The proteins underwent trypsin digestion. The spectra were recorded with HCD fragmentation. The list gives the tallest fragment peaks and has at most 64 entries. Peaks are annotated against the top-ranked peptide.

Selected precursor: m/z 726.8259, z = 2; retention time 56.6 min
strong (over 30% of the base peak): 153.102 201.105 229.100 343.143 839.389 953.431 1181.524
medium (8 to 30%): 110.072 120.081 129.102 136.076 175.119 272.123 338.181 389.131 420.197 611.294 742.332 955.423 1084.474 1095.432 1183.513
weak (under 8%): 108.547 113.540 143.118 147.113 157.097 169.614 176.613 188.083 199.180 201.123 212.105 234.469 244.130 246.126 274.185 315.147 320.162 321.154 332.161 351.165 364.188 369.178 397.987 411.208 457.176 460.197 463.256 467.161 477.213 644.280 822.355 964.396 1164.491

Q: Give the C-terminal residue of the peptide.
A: Arginine, written R.

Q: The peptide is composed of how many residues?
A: Residues: 11.

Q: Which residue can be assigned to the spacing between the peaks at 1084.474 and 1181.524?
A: The distance between the peaks is 97.050, which fits the residue mass of proline (P), 97.053.

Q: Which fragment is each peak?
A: y1 175.119; y2 338.181; y4 611.294; y5 742.332; y6 839.389; y6 2+ 420.197; y7 953.431; y8 1084.474; y9 1181.524; b2 272.123; b3 369.178; y2-NH3 321.154; y6-NH3 822.355; y9-NH3 1164.491; b3-H2O 351.165; a2 244.130; internal PM-CO 201.105; internal NP 212.105; internal PM 229.100; internal PMN 343.143; internal PMC[Carbamidomethyl] 389.131; immonium Y 136.076

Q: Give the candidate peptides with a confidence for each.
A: [Carbamyl]-DIPMNPMC[Carbamidomethyl]IYR
Est. probability: 99%
Also possible: n/a

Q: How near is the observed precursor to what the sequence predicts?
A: m/z calculated: 726.8253. Resulting error: +0.9 ppm.